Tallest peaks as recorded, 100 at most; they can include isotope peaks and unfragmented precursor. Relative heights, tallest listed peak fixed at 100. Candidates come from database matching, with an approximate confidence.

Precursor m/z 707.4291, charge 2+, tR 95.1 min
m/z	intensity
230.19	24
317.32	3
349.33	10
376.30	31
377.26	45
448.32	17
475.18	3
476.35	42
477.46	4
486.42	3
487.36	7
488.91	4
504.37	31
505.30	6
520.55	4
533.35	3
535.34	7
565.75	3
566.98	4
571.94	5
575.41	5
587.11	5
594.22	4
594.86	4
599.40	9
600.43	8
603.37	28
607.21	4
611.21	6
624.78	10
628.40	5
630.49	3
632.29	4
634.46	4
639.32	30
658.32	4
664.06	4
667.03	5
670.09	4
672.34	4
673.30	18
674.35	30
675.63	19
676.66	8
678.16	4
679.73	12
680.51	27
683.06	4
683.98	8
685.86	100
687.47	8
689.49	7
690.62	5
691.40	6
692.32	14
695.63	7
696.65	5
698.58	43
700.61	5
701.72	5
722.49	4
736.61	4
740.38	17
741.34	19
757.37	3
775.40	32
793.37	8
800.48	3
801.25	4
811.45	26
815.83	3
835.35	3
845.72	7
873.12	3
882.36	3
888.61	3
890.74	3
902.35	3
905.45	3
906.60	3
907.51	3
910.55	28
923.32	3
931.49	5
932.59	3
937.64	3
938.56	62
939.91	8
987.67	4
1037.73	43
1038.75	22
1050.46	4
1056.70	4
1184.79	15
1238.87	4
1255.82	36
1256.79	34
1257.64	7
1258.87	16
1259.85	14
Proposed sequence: (tmt)-FVYTAVQK(tmt) (prob. 0.99)
Mass error: +0.2 ppm
Matched intensity: 47%
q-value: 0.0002
Protein match: DNA double-strand break repair Rad50 ATPase (PAPYR_5885, A0ABQ8UKV2)
Protein positions: 6582-6589
Order taken from the database: none
Assigned peaks: 938.56 y6, 377.26 b1, 1037.73 y7, 698.58 precursor-H2O++, 476.35 b2, 775.40 y5, 504.37 y2, 376.30 y1, 674.35 y4, 639.32 b3, 603.37 y3, 910.55 b6, 811.45 b5, 1038.75 y7 M+1, 740.38 b4, 448.32 a2, 349.33 a1, 793.37 b5-H2O, 487.36 y2-NH3, 505.30 y2 M+1, 477.46 b2 M+1, 722.49 b4-H2O, 486.42 y2-H2O

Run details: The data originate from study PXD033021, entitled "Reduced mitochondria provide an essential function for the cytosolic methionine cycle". The material is from Paratrimastix pyriformis. Conditions of this sample: material: cells; tmt channels: differential centrifugation subcellular fractions (LOPIT). Peptides were generated by digestion with trypsin. The fragmentation method was CID, and the measurements were made on Orbitrap Fusion. Fragment masses are of low resolution, good to about 0.5 m/z.